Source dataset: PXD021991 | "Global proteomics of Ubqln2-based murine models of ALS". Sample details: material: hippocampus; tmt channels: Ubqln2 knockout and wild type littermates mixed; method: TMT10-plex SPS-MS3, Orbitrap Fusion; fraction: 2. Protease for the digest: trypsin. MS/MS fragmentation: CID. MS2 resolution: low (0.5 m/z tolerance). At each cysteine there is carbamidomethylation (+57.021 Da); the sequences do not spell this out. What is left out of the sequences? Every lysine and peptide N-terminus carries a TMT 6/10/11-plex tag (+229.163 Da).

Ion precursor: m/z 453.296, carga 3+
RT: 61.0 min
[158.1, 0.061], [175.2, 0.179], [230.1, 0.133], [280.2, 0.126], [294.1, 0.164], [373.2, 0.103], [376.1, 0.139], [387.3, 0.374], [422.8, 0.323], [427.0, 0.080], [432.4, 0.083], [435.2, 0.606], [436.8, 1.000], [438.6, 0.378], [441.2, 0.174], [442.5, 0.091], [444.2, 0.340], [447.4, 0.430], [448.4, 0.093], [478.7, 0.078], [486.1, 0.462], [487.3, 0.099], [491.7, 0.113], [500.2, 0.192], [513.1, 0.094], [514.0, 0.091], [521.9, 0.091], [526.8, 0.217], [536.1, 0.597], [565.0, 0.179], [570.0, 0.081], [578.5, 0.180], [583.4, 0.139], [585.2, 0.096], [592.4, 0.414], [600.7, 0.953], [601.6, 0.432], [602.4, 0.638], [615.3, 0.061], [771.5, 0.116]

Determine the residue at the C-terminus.
Arginine, i.e. R.

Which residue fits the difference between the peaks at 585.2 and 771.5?
That is a gap of 186.3, so it matches tryptophan (W) (residue mass 186.1).

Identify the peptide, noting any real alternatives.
{"KWVPTLR": 0.95}

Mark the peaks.
y1 175.2; y5 585.2; y6 771.5; b2^2+ 387.3; b3^2+ 436.8; b5^2+ 536.1; b6^2+ 592.4; y1-NH3 158.1; b6-H2O^2+ 583.4; p-H2O^3+ 447.4

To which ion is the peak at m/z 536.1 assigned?
m/z 536.1 is b5^2+: the first 5 residues (KWVPT), charge 2+.

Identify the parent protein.
SWI/SNF-related matrix-associated actin-dependent regulator of chromatin subfamily A member 5 (Smarca5, Q91ZW3, Mus musculus), residues 249 to 255.